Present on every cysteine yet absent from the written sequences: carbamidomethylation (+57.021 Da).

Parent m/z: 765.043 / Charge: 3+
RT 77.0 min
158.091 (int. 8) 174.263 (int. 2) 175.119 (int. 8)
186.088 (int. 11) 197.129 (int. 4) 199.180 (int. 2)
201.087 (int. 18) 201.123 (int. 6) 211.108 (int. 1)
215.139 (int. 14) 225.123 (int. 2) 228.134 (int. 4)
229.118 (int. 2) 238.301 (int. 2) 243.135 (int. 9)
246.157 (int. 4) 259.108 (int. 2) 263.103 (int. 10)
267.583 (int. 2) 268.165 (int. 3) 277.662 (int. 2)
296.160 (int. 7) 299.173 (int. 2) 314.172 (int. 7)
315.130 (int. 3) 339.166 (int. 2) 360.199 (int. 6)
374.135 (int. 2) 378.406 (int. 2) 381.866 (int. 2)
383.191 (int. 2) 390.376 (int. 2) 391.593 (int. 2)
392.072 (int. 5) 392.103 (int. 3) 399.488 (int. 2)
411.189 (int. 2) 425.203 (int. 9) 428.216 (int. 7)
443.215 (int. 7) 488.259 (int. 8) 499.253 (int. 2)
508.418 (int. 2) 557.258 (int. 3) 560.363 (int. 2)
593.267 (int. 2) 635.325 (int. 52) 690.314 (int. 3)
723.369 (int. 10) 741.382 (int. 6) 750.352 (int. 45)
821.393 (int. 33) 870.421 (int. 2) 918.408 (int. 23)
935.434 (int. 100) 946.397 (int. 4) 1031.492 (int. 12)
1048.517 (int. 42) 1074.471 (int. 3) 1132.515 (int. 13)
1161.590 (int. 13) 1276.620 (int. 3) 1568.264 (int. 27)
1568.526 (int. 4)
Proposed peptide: ELAEINAEFDILNADFQNAR [near certain]
Formula: C100H153N27O35 | Intensity explained: 82% | Bonds covered: 16 of 19 | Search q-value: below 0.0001 | Protein match: Paramyosin (A0A3Q0KEE5) | Protein positions: 54-73 | Precursor neutral mass: 2292.107 Da | Order taken from the database: E1-L2, I5-A7
Annotated peaks: 158.091 y1-NH3 | 175.119 y1 | 186.088 int(NA) | 201.087 int(AE) | 201.123 int(DI-CO) | 215.139 a2 | 225.123 b2-H2O | 228.134 int(IN) | 229.118 int(DI) | 243.135 b2 | 246.157 y2 | 263.103 int(FD) | 296.160 b3-H2O | 299.173 int(INA) | 314.172 b3 | 315.130 int(NAE) | 360.199 y3 | 425.203 b4-H2O | 428.216 int(AEIN) | 443.215 b4 | 488.259 y4 | 635.325 y5 | 723.369 b7-H2O | 741.382 b7 | 750.352 y6 | 821.393 y7 | 870.421 b8 | 918.408 y8-NH3 | 935.434 y8 | 1031.492 y9-NH3 | 1048.517 y9 | 1132.515 b10 | 1276.620 y11

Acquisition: organism=Schistosoma mansoni. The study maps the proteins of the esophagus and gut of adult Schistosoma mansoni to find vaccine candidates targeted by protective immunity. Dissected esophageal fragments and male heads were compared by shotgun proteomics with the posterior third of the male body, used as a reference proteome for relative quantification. The proteins underwent trypsin digestion.